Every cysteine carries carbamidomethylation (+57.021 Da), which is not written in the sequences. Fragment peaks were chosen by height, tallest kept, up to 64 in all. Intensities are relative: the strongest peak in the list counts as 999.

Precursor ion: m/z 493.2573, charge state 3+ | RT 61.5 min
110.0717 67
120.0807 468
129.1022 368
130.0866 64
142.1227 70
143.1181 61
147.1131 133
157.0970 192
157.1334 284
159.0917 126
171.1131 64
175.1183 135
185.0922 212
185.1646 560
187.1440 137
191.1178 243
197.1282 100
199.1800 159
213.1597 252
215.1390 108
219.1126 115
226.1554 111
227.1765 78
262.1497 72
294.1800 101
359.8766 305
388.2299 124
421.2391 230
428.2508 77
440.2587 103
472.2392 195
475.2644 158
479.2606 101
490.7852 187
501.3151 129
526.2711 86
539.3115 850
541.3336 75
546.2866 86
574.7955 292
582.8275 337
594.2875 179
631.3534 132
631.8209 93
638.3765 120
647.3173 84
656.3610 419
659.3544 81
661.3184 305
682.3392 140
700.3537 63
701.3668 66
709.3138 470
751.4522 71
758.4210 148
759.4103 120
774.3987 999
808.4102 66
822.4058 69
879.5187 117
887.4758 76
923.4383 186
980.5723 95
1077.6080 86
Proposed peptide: AIKDIDIDDNAFK
Est. probability: 99%
PTMs: none
Precursor error: +2.7 ppm
Backbone bonds with an ion: 9 of 12
Fragment annotation: y6+ at 709.31, imm(F) at 120.08, b6+ at 656.36, y1-H2O+ at 129.10, a2+ at 157.13, int. KDID at 472.24, y5+ at 594.29, y1+ at 147.11, y2+ at 294.18, y4+ at 479.26, y11++ at 647.32, b4+ at 428.25, b5+ at 541.33, y7+ at 822.41, y1-NH3+ at 130.09
Probable co-eluting peptide: FAPSPTGALHIGGVR (3+), giving y1+ at 175.12, b2+ at 219.11, y4+ at 388.23, y5+ at 501.32, y6+ at 638.38, y7+ at 751.45, y9+ at 879.52, y11+ at 1077.61

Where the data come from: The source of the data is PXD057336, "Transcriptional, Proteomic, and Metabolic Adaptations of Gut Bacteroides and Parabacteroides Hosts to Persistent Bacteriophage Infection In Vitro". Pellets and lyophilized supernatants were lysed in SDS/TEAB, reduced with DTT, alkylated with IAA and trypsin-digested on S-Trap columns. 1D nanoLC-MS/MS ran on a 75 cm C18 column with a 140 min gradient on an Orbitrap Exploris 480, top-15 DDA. Digestion enzyme: trypsin. Instrument: Orbitrap Exploris 480; fragmentation: HCD.